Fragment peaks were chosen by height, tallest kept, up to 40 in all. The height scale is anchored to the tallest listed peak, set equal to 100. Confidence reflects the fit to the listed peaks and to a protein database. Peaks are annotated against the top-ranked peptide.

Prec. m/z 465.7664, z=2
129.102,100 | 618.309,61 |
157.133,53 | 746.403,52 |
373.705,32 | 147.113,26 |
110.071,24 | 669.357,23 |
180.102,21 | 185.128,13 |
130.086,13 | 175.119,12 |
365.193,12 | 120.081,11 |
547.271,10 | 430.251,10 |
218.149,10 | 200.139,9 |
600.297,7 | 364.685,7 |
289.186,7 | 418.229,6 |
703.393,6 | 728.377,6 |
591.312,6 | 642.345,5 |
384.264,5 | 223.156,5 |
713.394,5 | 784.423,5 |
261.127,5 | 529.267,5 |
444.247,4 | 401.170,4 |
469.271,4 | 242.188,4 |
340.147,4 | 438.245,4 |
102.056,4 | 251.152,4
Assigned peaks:
- 102.056: imm E
- 129.102: y1-H2O+
- 130.086: y1-NH3+
- 147.113: y1+
- 157.133: a2+
- 185.128: b2+
- 200.139: y2-H2O+
- 218.149: y2+
- 242.188: internal LK
- 289.186: y3+
- 365.193: y7-NH3++
- 373.705: y7++
- 384.264: b4+
- 418.229: y4+
- 430.251: y8++
- 547.271: y5+
- 600.297: y6-H2O+
- 618.309: y6+
- 642.345: b6+
- 746.403: y7+
- 784.423: b8+
What it could be:
1) ALKAEEAAK [99%]
Calculated mass: 929.5182 Da
Mass error: +0.1 ppm
Explained intensity: 74%
Bond coverage: 8 of 8
Measured neutral mass: 929.518 Da
Peptide ends: one end was not made by the enzyme

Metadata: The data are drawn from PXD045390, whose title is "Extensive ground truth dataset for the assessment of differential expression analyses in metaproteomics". Protein cleavage by trypsin. MS2 spectra: HCD, acquired on Orbitrap Exploris 480.